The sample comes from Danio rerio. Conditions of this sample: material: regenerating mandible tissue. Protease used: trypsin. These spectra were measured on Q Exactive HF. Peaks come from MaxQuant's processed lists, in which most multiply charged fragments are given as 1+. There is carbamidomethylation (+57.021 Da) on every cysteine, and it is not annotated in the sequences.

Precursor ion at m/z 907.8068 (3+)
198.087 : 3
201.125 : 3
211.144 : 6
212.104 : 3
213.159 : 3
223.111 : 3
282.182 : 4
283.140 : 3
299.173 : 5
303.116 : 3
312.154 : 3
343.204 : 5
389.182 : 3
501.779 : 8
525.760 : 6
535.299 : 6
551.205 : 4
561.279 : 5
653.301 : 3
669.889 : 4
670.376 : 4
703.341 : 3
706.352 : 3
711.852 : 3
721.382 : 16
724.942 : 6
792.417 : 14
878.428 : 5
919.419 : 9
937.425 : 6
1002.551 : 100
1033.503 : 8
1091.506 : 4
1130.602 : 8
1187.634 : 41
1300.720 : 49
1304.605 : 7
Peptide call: QDATSTIGYIASNVIGQPLAWNFVR
Reliability: fairly confident, 90%
Also possible: n/a
Mods: none
Molecular formula: C123H189N33O37
Calculated mass: 2720.3922 Da
Precursor mass error: +2.3 ppm
Taxon: Danio rerio
Observed mass: 2720.399 Da
Peak annotations:
198.087 : 3 unassigned
201.125 : 3 unassigned
211.144 : 6 internal PL
212.104 : 3 unassigned
213.159 : 3 internal VI
223.111 : 3 unassigned
282.182 : 4 internal PLA
283.140 : 3 internal GQP
299.173 : 5 internal IGQ
303.116 : 3 unassigned
312.154 : 3 unassigned
343.204 : 5 unassigned
389.182 : 3 unassigned
501.779 : 8 y8++
525.760 : 6 unassigned
535.299 : 6 y4
551.205 : 4 unassigned
561.279 : 5 unassigned
653.301 : 3 unassigned
669.889 : 4 unassigned
670.376 : 4 unassigned
703.341 : 3 unassigned
706.352 : 3 unassigned
711.852 : 3 unassigned
721.382 : 16 y5
724.942 : 6 unassigned
792.417 : 14 y6
878.428 : 5 unassigned
919.419 : 9 b9-H2O
937.425 : 6 b9
1002.551 : 100 y8
1033.503 : 8 unassigned
1091.506 : 4 unassigned
1130.602 : 8 y9
1187.634 : 41 y10
1300.720 : 49 y11
1304.605 : 7 b13-H2O